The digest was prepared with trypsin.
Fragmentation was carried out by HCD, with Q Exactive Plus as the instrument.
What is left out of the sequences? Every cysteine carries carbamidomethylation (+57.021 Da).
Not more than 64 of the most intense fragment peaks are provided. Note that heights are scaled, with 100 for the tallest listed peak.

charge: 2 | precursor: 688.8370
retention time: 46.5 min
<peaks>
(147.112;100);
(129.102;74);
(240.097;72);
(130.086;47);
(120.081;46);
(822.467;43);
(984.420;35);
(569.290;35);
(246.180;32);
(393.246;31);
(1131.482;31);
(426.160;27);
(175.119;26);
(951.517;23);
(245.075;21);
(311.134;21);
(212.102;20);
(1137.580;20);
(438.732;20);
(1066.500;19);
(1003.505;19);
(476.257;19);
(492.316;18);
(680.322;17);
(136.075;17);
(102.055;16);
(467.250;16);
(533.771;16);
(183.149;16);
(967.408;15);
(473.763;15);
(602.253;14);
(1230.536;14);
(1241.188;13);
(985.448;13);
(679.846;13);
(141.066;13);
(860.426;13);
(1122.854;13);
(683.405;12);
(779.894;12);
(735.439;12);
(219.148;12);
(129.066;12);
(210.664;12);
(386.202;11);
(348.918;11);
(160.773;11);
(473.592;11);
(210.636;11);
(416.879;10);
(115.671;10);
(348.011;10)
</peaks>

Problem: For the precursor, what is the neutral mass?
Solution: Taking the proton mass 1.00728 off the m/z and then multiplying by 2 gives 1375.659 Da.

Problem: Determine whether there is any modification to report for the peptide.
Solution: Yes. To be listed: cyclisation to pyroglutamate on the N-terminus.

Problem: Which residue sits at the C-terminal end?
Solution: It is lysine (K).

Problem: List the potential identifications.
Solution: (pyro)-QQADESDKVFVK
How sure: 99%
Next best: none

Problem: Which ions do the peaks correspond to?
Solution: 147.112 = y1; 246.180 = y2; 393.246 = y3; 492.316 = y4; 735.439 = y6; 822.467 = y7; 951.517 = y8; 476.257 = y8 2+; 533.771 = y9 2+; 1137.580 = y10; 569.290 = y10 2+; 240.097 = b2; 311.134 = b3; 426.160 = b4; 984.420 = b9; 1131.482 = b10; 129.102 = y1-H2O; 130.086 = y1-NH3; 467.250 = y8-H2O 2+; 967.408 = b9-NH3; 212.102 = a2; 680.322 = parent-NH3 2+; 245.075 = internal-DE; 102.055 = imm. E; 120.081 = imm. F

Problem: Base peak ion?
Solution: m/z 147.112 is due to y1, that is, the last residue (K), charge 1+.

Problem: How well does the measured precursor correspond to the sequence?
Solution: Compared with the calculated m/z (688.8383), the error amounts to -1.8 ppm.

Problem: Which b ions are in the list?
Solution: b2, b3, b4, b9 and b10.

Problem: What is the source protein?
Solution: Translation initiation factor eIF2B subunit epsilon (Mp_6g16030, A0AAF6BSK2), residues 711 to 722 (not unique: other genes encoding it, 1).